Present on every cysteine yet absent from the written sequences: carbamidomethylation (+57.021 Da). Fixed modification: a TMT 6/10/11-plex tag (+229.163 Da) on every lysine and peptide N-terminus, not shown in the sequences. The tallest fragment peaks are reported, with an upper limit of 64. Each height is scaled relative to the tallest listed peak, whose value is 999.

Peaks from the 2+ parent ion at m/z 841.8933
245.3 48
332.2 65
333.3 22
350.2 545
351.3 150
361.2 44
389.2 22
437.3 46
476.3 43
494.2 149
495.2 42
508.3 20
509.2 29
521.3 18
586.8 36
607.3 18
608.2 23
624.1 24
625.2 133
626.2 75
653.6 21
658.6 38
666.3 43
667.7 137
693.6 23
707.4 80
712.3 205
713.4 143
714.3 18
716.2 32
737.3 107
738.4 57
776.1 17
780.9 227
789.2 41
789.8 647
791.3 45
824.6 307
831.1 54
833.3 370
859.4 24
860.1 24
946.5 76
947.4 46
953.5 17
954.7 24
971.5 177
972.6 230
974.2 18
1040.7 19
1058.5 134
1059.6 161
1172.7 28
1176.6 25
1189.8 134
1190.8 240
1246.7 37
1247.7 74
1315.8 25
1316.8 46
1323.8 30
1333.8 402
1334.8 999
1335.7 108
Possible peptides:
1. MFGTASFSMGSPFS - confident, 99%
Modifications: only the fixed ones
Chemical formula: C73[13C]4H112N15[15N]O22S2
Calculated mass: 1681.7683 Da
Precursor mass error: +2.2 ppm
Explained intensity: 45%
Cleavages seen: 10 of 13
Protein's organism: Paratrimastix pyriformis
Cleavage: one end was not made by the enzyme
Residues whose order the peaks leave open: G3-T4, P12-S14
Fragment assignments:
- y3, 350.2
- y4, 437.3
- y5, 494.2
- y6, 625.2
- y7, 712.3
- y8, 859.4
- y9, 946.5
- b1, 361.2
- b2, 508.3
- b4, 666.3
- b5, 737.3
- b6, 824.6
- b7, 971.5
- b8, 1058.5
- b10, 1246.7
- b11, 1333.8
- y3-18, 332.2
- y5-18, 476.3
- y6-18, 607.3
- b7-18, 953.5
- p-18^2, 833.3
- y3 iso1, 351.3
- y5 iso1, 495.2
- b5 iso1, 738.4
- y9 iso1, 947.4

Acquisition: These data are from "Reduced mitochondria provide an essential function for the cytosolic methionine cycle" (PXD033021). This sample is of Paratrimastix pyriformis origin. Conditions of this sample: material: cells; tmt channels: differential centrifugation subcellular fractions (LOPIT). Peptides were generated by digestion with trypsin. For these measurements the instrument was Orbitrap Fusion and fragmentation was done by CID. Expect fragment mass errors of up to 0.5 m/z.